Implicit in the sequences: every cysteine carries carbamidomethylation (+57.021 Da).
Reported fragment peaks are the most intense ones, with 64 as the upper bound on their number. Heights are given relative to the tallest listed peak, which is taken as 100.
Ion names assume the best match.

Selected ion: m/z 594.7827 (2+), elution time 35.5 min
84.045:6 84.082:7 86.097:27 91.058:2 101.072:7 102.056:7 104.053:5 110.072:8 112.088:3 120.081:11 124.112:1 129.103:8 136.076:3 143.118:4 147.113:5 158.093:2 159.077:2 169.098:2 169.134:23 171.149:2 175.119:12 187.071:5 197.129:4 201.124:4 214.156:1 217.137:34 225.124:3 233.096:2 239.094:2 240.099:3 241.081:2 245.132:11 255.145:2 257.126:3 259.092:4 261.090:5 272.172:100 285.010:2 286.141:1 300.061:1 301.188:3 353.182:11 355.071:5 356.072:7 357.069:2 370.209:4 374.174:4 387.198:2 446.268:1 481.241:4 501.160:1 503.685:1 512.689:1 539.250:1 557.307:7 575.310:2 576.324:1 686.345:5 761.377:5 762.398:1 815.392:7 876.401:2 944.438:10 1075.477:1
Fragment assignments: 175.119 y1, 272.172 y2, 387.198 y3, 557.307 y5, 686.345 y6, 815.392 y7, 944.438 y8, 1075.477 y9, 245.132 b2, 374.174 b3, 158.093 y1-NH3, 255.145 y2-NH3, 217.137 a2, 159.077 internal EG-CO, 187.071 internal EG, 233.096 internal ME-CO, 241.081 internal EE-H2O, 259.092 internal EE, 261.090 internal ME, 286.141 internal GLD, 84.045 immonium E-H2O, 86.097 immonium L/I, 102.056 immonium E, 104.053 immonium M, 112.088 immonium R-NH3
Suggested sequence: IMEEEGLDPR
How sure: 99%
Elemental formula: C49H81N13O19S | Monoisotopic mass: 1187.5492 Da | Error: +1.4 ppm | Intensity explained: 63% | Bonds covered: 8 of 9 | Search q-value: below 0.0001 | From protein: Efflux pump membrane transporter (Pden_1781, A1B2Y4) | Taxon: Paracoccus denitrificans | Stretches of unproven order: G6-L7

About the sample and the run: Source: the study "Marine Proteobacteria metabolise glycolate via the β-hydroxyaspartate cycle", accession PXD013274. The origin of the sample is Paracoccus denitrificans PD1222. The sample: strain: PD1222; material: cells; time: mid-exponential phase; extract: SDS lysate, tryptic peptides (SP3). enzyme=trypsin. Instrument: Q Exactive.